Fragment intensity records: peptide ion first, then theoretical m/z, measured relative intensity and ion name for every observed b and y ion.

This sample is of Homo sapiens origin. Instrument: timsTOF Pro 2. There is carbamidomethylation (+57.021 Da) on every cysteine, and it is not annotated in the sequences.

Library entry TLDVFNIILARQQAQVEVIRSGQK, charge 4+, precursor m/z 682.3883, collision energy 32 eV
  215.139 <1000> "b2+"
  330.166 <439> "b3+"
  572.328 <911> "y10++"
  576.303 <374> "b5+"
  787.478 <325> "y7+"
  803.430 <708> "b7+"
  916.521 <724> "y8+"
  962.558 <967> "y17++"
  1015.589 <585> "y9+"
  1019.100 <715> "y18++"
  1076.610 <683> "b19++"
  1149.656 <813> "y20++"
  1342.744 <488> "y12+"

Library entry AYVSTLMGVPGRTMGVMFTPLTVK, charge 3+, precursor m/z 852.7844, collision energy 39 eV
  235.108 <431> "b2+"
  334.176 <486> "b3+"
  557.366 <449> "y5+"
  635.340 <421> "b6+"
  667.350 <380> "b13++"
  732.871 <491> "b14++"
  766.380 <384> "b7+"
  805.482 <634> "y7+"
  810.915 <431> "b16++"
  817.941 <1000> "y15++"
  823.402 <333> "b8+"
  867.476 <167> "y16++"
  895.986 <602> "y17++"
  922.470 <255> "b9+"
  961.507 <431> "y18++"
  1018.049 <940> "y19++"
  1068.573 <361> "y20++"
  1076.545 <134> "b11+"
  1092.612 <380> "y10+"
  1112.089 <384> "y21++"
  1161.623 <569> "y22++"

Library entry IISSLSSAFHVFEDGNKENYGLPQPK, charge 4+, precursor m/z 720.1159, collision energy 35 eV
  244.166 <613> "y2+"
  401.239 <268> "b4+"
  458.748 <589> "y8++"
  469.277 <565> "y4+"
  639.382 <303> "y6+"
  767.383 <530> "b14++"
  794.884 <685> "y14++"
  868.418 <643> "y15++"
  916.489 <518> "y8+"
  986.482 <577> "y17++"
  1120.037 <1000> "b20++"
  1173.626 <250> "y10+"
  1182.566 <595> "y21++"
  1239.108 <500> "y22++"

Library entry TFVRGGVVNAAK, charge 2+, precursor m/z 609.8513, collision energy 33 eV
  403.230 <845> "y4+"
  502.298 <491> "y5+"
  504.293 <1000> "b4+"
  618.336 <636> "b6+"
  715.410 <682> "y8+"
  717.404 <782> "b7+"
  816.473 <873> "b8+"
  930.516 <773> "b9+"
  1001.553 <691> "b10+"
  1072.590 <582> "b11+"

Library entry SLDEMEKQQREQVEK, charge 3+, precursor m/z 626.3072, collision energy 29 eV
  316.150 <401> "b3+"
  445.193 <207> "b4+"
  586.823 <542> "y9++"
  632.325 <163> "y5+"
  651.344 <322> "y10++"
  705.276 <392> "b6+"
  716.864 <410> "y11++"
  781.386 <436> "y12++"
  788.426 <300> "y6+"
  838.899 <1000> "y13++"
  865.904 <119> "b14++"
  895.441 <560> "y14++"

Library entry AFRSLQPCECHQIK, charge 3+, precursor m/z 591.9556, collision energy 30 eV
  343.176 <369> "y5++"
  400.724 <687> "b7++"
  462.246 <282> "b4+"
  525.314 <349> "y4+"
  536.239 <679> "y8++"
  545.261 <409> "b9++"
  575.330 <492> "b5+"
  685.345 <421> "y5+"
  700.326 <464> "y11++"
  703.389 <1000> "b6+"
  757.835 <448> "b12++"
  814.377 <329> "b13++"
  814.388 <472> "y6+"
  974.418 <175> "y7+"
  1071.471 <397> "y8+"
  1089.515 <317> "b9+"

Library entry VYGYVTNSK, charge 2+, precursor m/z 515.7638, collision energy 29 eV
  263.139 <682> "b2+"
  320.160 <860> "b3+"
  348.188 <57> "y3+"
  449.235 <834> "y4+"
  548.304 <414> "y5+"
  711.367 <471> "y6+"
  768.389 <1000> "y7+"
  931.452 <401> "y8+"

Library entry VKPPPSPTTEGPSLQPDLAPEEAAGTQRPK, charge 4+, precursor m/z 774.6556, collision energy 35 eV
  400.267 <696> "y3+"
  543.781 <534> "y10++"
  592.307 <813> "y11++"
  627.826 <603> "y12++"
  694.875 <1000> "b14++"
  741.881 <590> "y14++"
  757.432 <683> "y7+"
  758.904 <764> "b15++"
  790.407 <633> "y15++"
  804.461 <546> "b8+"
  854.437 <578> "y16++"
  1031.532 <596> "y20++"
  1034.552 <546> "b10+"
  1091.573 <292> "b11+"
  1183.607 <286> "y11+"
  1388.742 <161> "b14+"

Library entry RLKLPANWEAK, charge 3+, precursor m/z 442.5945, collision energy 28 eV
  270.192 <514> "b2+"
  304.716 <623> "b5++"
  397.256 <705> "b7++"
  398.287 <891> "b3+"
  408.206 <1000> "y7++"
  490.295 <377> "b8++"
  511.371 <268> "b4+"
  533.272 <350> "y4+"
  647.315 <497> "y5+"
  679.461 <536> "b6+"
  718.352 <465> "y6+"
  793.504 <383> "b7+"
  815.405 <618> "y7+"
  928.489 <169> "y8+"